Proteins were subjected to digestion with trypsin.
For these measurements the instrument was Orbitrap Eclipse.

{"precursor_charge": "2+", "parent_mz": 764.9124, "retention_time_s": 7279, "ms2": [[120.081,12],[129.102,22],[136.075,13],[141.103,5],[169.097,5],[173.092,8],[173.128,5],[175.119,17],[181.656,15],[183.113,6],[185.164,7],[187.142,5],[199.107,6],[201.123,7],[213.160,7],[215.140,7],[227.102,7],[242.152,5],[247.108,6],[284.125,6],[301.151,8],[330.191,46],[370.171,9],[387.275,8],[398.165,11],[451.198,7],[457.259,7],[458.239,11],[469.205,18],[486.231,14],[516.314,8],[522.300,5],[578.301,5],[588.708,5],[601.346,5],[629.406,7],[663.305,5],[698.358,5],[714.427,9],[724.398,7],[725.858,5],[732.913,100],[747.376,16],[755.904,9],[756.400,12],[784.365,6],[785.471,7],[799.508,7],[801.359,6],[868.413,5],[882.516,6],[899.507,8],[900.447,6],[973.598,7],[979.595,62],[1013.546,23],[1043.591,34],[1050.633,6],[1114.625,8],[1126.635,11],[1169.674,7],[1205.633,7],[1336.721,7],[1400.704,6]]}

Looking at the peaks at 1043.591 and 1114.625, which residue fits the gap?
A difference of 71.034 is observed; it matches alanine (A), residue mass 71.037.

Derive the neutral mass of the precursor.
Neutral mass = 2 × (m/z − 1.00728) = 1527.810 Da.

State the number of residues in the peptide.
A total of 14 residues.

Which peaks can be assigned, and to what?
169.097: b2-17, 175.119: y1, 284.125: b3-17, 301.151: b3, 387.275: y3, 398.165: b4-17, 458.239: a5, 469.205: b5-17, 486.231: b5, 516.314: y4, 522.300: y9^2+, 629.406: y5, 732.913: prec-64^2+, 755.904: prec-18^2+, 756.400: prec-17^2+, 799.508: y7, 801.359: b8, 979.595: y9-64, 1043.591: y9, 1050.633: y10-64, 1114.625: y10, 1336.721: y13-64, 1400.704: y13

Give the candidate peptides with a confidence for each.
KGDNAPM[+15.9949]AVIELVR
Estimated confidence: 0.99

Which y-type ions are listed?
y1, y3, y4, y5, y7, y9, y10 and y13.

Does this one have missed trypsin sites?
1 altogether: after K1.

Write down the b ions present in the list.
b3, b5 and b8.